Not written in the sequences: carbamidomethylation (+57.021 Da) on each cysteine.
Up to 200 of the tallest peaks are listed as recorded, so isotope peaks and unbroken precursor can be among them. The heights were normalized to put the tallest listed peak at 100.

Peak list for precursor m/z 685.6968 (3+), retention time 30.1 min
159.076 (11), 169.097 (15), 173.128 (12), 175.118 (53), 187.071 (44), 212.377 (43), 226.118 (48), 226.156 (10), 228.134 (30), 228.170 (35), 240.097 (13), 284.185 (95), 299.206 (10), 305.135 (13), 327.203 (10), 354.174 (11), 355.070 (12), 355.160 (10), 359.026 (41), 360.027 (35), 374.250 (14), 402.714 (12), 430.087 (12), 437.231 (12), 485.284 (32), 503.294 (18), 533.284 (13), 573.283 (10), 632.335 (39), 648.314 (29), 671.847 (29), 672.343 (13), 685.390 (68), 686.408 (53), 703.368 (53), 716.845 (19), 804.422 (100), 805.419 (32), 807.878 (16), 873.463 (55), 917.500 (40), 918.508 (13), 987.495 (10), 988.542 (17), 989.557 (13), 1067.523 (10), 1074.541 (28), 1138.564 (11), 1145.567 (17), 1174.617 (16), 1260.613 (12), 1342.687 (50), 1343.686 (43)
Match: unassigned
Precursor neutral mass: 2054.069 Da

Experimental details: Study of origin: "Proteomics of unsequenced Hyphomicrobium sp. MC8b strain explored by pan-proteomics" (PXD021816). Sample species: Hyphomicrobium sp. MC8b. Cell pellets lysed in LDS buffer with bead beating; short SDS-PAGE, single gel band in-gel trypsin digestion; nanoLC C18 90-min gradient on Q Exactive HF, Top20 data-dependent HCD, label-free quantification. Sample conditions: strain: MC8b; material: cells; medium: mineral minimal medium; time: exponential phase; genome: PRJEB40967. Peptides were generated by digestion with trypsin. Instrument for these spectra: Q Exactive HF.